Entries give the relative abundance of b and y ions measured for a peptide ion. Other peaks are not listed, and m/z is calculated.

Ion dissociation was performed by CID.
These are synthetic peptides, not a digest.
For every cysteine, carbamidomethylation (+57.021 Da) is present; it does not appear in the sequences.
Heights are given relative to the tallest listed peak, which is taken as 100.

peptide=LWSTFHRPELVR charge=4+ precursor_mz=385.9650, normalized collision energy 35
476.590/100 "y11^3",414.563/73 "y10^3",453.767/13 "y7^2",464.743/9 "b7^2",527.301/7 "y8^2"
300.171/7 "b2",621.341/4 "y10^2",351.870/4 "y8^3",577.791/4 "b9^2",577.825/4 "y9^2"
302.847/3 "y7^3",175.119/3 "y1",456.247/2 "b11^3",488.250/2 "b4",342.515/1 "b8^3"
513.269/1 "b8^2",613.367/1 "y5",307.187/1 "y5^2",274.187/1 "y2",310.164/1 "b7^3"
423.224/1 "b10^3",257.161/1 "y6^3",634.333/1 "b10^2",194.139/1 "y3^2",635.319/1 "b5"
772.378/1 "b6",516.314/1 "y4",769.468/1 "y6"

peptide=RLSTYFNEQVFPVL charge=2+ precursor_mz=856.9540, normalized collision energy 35
1385.685/100 "b11",1238.616/53 "b10",328.223/29 "y3",475.292/26 "y4",791.407/25 "b13^2"
741.872/16 "b12^2",1139.548/7 "b9",619.812/7 "b10^2",693.346/6 "b11^2",1011.489/6 "b8"
768.404/5 "b6",621.336/4 "b5",882.447/3 "b7",702.419/3 "y6",1092.572/2 "y9"
945.504/2 "y8",574.360/1 "y5",831.461/1 "y7",357.224/1 "b3",1255.636/1 "y10"
458.272/1 "b4",570.278/1 "b9^2",1443.715/1 "y12",1356.683/1 "y11",270.192/1 "b2"
506.248/1 "b8^2",441.727/1 "b7^2",1581.806/1 "b13",1482.738/1 "b12",1556.800/1 "y13"

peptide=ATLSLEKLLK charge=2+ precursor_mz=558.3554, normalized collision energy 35
472.313/100 "y8^2",830.535/68 "y7",743.430/32 "b7",743.503/32 "y6",522.837/29 "y9^2"
943.619/28 "y8",630.419/28 "y5",969.598/27 "b9",501.376/21 "y4",856.514/17 "b8"
373.208/15 "b4",373.281/15 "y3",415.771/14 "y7^2",260.197/8 "y2",173.092/5 "b2"
615.335/4 "b6",486.292/3 "b5",372.219/2 "b7^2",372.255/2 "y6^2",286.176/2 "b3"
485.303/2 "b9^2",428.761/1 "b8^2",1044.666/1 "y9"

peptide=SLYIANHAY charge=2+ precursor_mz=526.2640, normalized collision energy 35
851.405/100 "y7",575.257/83 "y5",426.206/70 "y7^2",688.341/65 "y6",364.187/48 "b3"
504.220/37 "y4",477.271/32 "b4",870.447/30 "b8",201.123/25 "b2",435.727/20 "b8^2"
182.081/16 "y1",548.308/11 "b5",799.410/10 "b7",390.177/8 "y3",253.118/7 "y2"
662.351/3 "b6",400.208/2 "b7^2",482.748/2 "y8^2",344.674/1 "y6^2",288.132/1 "y5^2"
964.489/1 "y8"

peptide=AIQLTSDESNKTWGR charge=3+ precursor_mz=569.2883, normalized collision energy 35
761.368/100 "y13^2",761.405/100 "y6",697.339/60 "y12^2",640.797/26 "y11^2",590.273/13 "y10^2"
313.187/11 "b3",426.271/6 "b4",185.128/5 "b2",527.319/5 "b5",546.757/4 "y9^2"
489.244/2 "y8^2",644.823/2 "b12^2",418.220/2 "y3",519.267/1 "y4",424.722/1 "y7^2"
729.378/1 "b7",614.351/1 "b6",594.299/1 "b11^2",381.206/1 "y6^2",232.140/1 "y2"
858.420/1 "b8",324.185/1 "y5^2",766.373/1 "b14^2",737.862/1 "b13^2",260.137/1 "y4^2"
175.119/1 "y1",817.910/1 "y14^2",647.362/1 "y5",945.452/1 "b9",1187.590/1 "b11"
209.614/1 "y3^2",1059.495/1 "b10",977.480/1 "y8",1288.638/1 "b12",848.437/1 "y7"
1092.507/1 "y9"